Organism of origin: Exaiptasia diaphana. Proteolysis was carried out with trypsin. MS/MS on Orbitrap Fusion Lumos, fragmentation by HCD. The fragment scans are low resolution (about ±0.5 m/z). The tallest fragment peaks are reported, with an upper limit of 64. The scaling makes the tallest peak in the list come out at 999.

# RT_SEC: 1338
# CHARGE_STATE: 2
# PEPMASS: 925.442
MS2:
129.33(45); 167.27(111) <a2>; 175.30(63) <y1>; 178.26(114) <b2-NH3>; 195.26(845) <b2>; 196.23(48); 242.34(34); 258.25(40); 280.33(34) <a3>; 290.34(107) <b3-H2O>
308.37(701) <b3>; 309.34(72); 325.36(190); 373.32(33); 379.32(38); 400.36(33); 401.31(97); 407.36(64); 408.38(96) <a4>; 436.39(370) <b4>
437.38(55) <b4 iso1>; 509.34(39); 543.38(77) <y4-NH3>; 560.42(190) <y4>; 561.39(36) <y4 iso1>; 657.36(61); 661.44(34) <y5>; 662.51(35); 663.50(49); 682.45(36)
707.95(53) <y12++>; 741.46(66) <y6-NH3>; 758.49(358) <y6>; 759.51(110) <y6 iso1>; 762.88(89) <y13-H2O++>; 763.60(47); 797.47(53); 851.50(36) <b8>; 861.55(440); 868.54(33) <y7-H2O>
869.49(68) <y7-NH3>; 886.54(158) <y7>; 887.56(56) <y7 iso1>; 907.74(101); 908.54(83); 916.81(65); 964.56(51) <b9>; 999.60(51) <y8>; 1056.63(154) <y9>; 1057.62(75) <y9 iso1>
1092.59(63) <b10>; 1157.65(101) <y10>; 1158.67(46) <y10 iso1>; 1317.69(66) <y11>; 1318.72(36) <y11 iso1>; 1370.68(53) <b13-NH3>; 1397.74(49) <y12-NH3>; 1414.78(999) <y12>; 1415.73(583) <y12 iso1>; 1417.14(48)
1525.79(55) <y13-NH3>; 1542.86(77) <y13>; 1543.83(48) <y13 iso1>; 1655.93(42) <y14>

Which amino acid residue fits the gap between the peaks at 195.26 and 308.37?
The residue matching the gap of 113.11 is leucine or isoleucine (L/I), residue mass 113.08.

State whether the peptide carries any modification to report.
Yes, it is modified: carbamidomethylation on C6 and carbamidomethylation on C15.

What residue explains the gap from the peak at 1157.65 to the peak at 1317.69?
The gap is 160.04, which matches cysteine (C) with carbamidomethylation, residue mass 160.03.

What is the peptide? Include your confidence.
GHLQPC[Carbamidomethyl]TGIQPTPQC[Carbamidomethyl]R (confidence 99%)

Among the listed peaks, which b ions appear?
b2, b3, b4, b8, b9 and b10.

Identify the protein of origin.
Peptidase C1A papain C-terminal domain-containing protein (A0A913WWU2), residues 194 to 209.

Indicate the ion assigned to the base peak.
That's y12 at m/z 1414.78, in other words the last 12 residues (PCTGIQPTPQCR), charge 1+.

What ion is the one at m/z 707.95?
m/z 707.95 is labelled y12++, which refers to the last 12 residues (PCTGIQPTPQCR), charge 2+.